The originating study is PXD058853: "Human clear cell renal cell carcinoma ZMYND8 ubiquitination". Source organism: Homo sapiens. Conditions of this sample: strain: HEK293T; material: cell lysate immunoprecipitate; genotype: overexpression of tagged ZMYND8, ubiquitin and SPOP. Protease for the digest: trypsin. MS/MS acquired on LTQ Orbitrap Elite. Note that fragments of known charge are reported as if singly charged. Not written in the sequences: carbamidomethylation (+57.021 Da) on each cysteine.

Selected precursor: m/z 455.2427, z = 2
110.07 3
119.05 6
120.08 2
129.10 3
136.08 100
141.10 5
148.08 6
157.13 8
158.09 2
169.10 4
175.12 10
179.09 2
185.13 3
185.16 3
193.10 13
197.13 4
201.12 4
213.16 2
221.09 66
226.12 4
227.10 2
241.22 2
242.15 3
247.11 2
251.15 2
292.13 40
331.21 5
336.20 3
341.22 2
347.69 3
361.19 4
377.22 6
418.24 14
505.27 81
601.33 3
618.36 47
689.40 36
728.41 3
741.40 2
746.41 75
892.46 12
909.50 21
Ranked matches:
1. YGALSSGVR [99%]
PTMs: none | Calculated mass: 908.4716 Da | Matched intensity: 83% | Backbone bonds with an ion: 7 of 8 | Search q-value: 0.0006 | Observed mass: 908.471 Da | Peptide ends: one end was not made by the enzyme
Peak labels: {"immonium Y": 136.08, "int(AL-CO)": 157.13, "y1-NH3": 158.09, "y1": 175.12, "int(AL)": 185.13, "a2": 193.10, "int(LS)": 201.12, "b2": 221.09, "int(GAL)": 242.15, "b3": 292.13, "y3": 331.21, "y7-H2O 2+": 336.20, "y4": 418.24, "y5": 505.27, "y6-NH3": 601.33, "y6": 618.36, "y7": 689.40, "y8-H2O": 728.41, "y8": 746.41}